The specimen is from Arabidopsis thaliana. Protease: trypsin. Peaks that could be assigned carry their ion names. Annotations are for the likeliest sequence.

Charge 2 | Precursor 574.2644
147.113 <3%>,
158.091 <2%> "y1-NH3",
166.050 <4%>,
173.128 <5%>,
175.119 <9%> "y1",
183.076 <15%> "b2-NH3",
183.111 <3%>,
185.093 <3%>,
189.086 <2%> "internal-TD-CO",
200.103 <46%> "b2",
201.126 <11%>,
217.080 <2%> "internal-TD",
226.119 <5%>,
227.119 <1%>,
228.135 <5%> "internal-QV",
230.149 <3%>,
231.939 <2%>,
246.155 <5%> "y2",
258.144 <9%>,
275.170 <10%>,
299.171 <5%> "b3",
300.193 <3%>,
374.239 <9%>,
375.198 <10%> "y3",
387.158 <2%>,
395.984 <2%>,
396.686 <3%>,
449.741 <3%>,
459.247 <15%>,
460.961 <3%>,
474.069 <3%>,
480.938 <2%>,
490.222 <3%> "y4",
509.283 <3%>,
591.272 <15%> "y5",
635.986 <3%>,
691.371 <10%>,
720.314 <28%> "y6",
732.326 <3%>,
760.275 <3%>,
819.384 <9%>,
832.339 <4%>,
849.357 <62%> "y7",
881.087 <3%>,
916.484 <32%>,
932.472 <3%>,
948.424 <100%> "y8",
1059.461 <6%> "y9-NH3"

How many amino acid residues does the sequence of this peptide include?
Residues: 10.

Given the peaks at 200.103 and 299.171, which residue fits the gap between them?
The two peaks differ by 99.068; this matches valine (V), residue mass 99.068.

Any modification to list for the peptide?
No reportable modification.

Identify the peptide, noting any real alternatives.
  AQVEETDEAR	99%

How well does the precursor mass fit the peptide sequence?
The error is -0.9 ppm, given a calculated m/z of 574.2649.

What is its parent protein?
Probable ADP-ribosylation factor GTPase-activating protein AGD9 (AGD9, Q9FIQ0), residues 290 to 299 (not unique: other genes encoding it, 1).